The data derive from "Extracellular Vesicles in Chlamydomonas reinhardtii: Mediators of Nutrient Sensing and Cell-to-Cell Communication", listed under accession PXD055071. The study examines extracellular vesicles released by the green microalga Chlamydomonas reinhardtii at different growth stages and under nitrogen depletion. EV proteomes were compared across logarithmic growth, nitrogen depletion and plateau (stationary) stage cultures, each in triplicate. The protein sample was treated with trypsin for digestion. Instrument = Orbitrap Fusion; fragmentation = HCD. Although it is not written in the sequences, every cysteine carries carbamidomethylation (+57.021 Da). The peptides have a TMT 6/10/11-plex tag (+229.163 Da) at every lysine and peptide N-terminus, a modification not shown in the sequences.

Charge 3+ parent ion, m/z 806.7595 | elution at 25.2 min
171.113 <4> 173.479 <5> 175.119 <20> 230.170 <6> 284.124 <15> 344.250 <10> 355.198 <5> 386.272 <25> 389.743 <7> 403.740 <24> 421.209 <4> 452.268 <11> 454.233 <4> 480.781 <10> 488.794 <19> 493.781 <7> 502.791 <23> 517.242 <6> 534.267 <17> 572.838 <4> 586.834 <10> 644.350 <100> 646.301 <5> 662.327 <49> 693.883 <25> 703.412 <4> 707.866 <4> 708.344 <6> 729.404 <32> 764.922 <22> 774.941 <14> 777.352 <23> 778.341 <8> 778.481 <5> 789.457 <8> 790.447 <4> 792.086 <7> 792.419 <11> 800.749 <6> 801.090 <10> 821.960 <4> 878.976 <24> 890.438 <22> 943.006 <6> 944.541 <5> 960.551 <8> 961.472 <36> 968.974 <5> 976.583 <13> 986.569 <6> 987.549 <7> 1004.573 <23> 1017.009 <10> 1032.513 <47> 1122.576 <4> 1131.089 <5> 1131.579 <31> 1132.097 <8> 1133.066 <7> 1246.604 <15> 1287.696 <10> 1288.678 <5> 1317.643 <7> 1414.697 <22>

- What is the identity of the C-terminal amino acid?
  R, arginine.

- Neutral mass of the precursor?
  2417.257 Da = 3 × (m/z − 1.00728).

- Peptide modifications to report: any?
  Nope.

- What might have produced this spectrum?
  - RPPPEPTPADVAALDQPFDR, secure

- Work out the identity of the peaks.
  internal-VA 171.11
y1 175.12
tag ion 230.17
internal-PAD 284.12
b1 386.27
b5²⁺ 403.74
internal-PPPE 421.21
b6²⁺ 452.27
internal-LDQP 454.23
b7-H2O²⁺ 493.78
b7²⁺ 502.79
y4-NH3 517.24
y4 534.27
b9²⁺ 586.83
b10²⁺ 644.35
y5 662.33
b11²⁺ 693.88
b12²⁺ 729.40
b13²⁺ 764.92
y6 777.35
prec-H2O³⁺ 800.75
prec-NH3³⁺ 801.09
b15²⁺ 878.98
y7 890.44
b16²⁺ 943.01
y8 961.47
a7 976.58
b7-H2O 986.57
b7-NH3 987.55
b7 1004.57
y19²⁺ 1017.01
y9 1032.51
b19²⁺ 1122.58
y10 1131.58
y11 1246.60
b10 1287.70
y12 1317.64
y13 1414.70

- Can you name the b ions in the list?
  b1, b5, b6, b7, b9, b10, b11, b12, b13, b15, b16 and b19.

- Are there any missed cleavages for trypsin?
  None were missed.

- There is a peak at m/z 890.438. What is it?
  m/z 890.438 is due to y7, that is, the last 7 residues (LDQPFDR), charge 1+.

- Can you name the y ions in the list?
  y1, y4, y5, y6, y7, y8, y9, y10, y11, y12, y13 and y19.